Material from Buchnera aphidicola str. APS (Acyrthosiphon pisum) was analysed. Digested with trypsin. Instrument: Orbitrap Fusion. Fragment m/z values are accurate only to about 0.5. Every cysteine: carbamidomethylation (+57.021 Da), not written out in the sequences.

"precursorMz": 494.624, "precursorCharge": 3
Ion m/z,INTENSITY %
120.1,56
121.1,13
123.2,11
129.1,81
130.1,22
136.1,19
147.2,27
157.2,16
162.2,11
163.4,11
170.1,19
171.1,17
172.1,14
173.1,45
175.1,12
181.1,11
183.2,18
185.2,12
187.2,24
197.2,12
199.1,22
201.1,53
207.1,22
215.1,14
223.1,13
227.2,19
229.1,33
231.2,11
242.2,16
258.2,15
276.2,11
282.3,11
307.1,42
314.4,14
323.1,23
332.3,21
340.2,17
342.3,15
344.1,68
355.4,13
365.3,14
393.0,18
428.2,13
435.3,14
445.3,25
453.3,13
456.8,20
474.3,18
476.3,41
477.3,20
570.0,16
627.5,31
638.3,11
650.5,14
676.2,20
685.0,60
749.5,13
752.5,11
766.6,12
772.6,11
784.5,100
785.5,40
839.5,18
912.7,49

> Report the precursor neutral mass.
The calculation (m/z − 1.00728) × 3 returns 1480.850 Da.

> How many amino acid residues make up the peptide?
13 residues in total.

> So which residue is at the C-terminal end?
Lysine (K)

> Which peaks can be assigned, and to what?
147.2 = y(1) +K, 332.3 = y(3) +GQ, 445.3 = y(4) +L, 784.5 = y(7) +PEI, 393.0 = y(7)(2+), 912.7 = y(8) +K, 456.8 = y(8)(2+), 570.0 = y(10)(2+) +LI, 627.5 = y(11)(2+) +D, 685.0 = y(12)(2+) +D, 229.1 = b(2) +ID, 129.1 = y(1)-H2O, 258.2 = y(2)-NH3, 201.1 = a(2), 344.1 = b(3) or y(6)(2+), 785.5 = y(7) M+1

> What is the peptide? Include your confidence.
IDDLIKPEILGQK
P(correct): 99%
Lower-ranked matches: none close

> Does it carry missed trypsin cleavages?
The peptide contains none.

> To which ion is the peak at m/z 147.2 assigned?
The ion y(1) accounts for m/z 147.2: the last residue (K), charge 1+.

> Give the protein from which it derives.
Metalloprotease PmbA homolog (pmbA, P57191), residues 209 to 221.

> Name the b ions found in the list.
b2.